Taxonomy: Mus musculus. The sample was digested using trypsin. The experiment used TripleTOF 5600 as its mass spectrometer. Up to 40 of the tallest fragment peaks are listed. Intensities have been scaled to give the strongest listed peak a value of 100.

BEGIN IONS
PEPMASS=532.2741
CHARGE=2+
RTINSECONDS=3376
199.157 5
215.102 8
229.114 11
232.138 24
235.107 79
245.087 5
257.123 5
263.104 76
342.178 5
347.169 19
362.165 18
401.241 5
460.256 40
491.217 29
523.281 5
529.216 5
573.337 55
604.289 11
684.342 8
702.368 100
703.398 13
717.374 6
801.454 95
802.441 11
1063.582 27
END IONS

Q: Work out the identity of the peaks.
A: 232.14 [y2], 347.17 [y3], 460.26 [y4], 573.34 [y5], 702.37 [y6], 801.45 [y7], 263.10 [b2], 362.17 [b3], 491.22 [b4], 604.29 [b5], 717.37 [b6], 245.09 [b2-H2O], 235.11 [a2]

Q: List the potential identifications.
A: DFVEILDGR, probability 99%

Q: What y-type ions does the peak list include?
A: y2, y3, y4, y5, y6 and y7.

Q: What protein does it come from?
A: Cubilin (Cubn, Q9JLB4), residues 1678 to 1686 (shared; other genes: 1).

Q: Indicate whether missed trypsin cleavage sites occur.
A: Count: 0.